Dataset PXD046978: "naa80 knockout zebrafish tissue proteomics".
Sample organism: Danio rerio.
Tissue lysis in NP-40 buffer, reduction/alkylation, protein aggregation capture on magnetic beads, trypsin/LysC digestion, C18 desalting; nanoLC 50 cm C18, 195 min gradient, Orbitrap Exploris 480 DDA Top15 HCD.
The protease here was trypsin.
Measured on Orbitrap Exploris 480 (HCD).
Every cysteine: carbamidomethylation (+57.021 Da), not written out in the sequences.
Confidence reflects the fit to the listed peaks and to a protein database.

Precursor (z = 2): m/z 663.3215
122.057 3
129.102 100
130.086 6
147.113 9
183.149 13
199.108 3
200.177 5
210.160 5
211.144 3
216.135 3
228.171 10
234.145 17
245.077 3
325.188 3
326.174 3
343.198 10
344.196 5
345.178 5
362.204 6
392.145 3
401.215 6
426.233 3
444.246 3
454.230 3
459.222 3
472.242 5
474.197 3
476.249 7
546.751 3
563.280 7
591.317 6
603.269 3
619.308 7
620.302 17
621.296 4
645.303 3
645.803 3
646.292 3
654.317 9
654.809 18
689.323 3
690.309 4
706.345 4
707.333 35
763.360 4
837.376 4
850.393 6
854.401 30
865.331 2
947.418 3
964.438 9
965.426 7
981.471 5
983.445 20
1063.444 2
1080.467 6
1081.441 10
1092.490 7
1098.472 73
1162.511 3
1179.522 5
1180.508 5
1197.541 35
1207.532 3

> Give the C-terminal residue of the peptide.
It is lysine (K).

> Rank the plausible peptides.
{"KVDEFSGSNQSK": "99%"}

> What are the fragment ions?
y1-H2O	129.10
y1-NH3	130.09
y1	147.11
a2	200.18
b2-H2O	210.16
b2-NH3	211.14
y2-H2O	216.14
b2	228.17
y2	234.15
internal DE	245.08
b3-H2O	325.19
b3-NH3	326.17
b3	343.20
y3-H2O	344.20
y3-NH3	345.18
y3	362.20
internal DEF	392.15
a4	444.25
b4-H2O	454.23
y4-NH3	459.22
b4	472.24
y4	476.25
b10²⁺	546.75
y5	563.28
a5	591.32
y6-NH3	603.27
b5	619.31
y6	620.30
prec-H2O²⁺	654.32
prec-NH3²⁺	654.81
y7-NH3	690.31
b6	706.35
y7	707.33
b7	763.36
y8-NH3	837.38
b8	850.39
y8	854.40
b9-NH3	947.42
b9	964.44
y9-H2O	965.43
y9	983.45
y10-H2O	1080.47
y10-NH3	1081.44
b10	1092.49
y10	1098.47
b11-NH3	1162.51
b11	1179.52
y11-NH3	1180.51
y11	1197.54

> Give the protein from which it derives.
Thioredoxin (txnb, Q6DGI6), residues 87 to 98.